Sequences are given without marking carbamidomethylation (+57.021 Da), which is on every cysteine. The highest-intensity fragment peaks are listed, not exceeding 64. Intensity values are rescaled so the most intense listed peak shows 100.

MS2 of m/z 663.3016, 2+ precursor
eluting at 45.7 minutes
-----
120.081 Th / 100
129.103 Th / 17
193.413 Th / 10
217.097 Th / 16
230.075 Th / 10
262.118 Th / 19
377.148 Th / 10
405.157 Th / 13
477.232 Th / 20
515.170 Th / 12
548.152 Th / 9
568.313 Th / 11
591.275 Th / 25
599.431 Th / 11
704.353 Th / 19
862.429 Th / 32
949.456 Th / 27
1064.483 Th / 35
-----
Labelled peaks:
y4: 477.23
y5 +N: 591.28
y6 +I: 704.35
y8 +GT: 862.43
y9 +S: 949.46
y10 +D: 1064.48
b2 +FN: 262.12
b3 +D: 377.15
y1-H2O: 129.10
immonium F: 120.08
Peptide: FNDSGTINSNEK
How sure: almost certain
Molecular formula: C54H84N16O23; Monoisotopic mass: 1324.5895 Da; Precursor mass error: -0.7 ppm; Backbone bonds with an ion: 6 of 11; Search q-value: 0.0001; Protein match: Peroxisomal membrane protein PEX13 (PEX13, P80667)

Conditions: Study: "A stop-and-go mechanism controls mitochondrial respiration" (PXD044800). The material is from Saccharomyces cerevisiae. Protease used: trypsin. What were the spectra measured on? Orbitrap Exploris 480.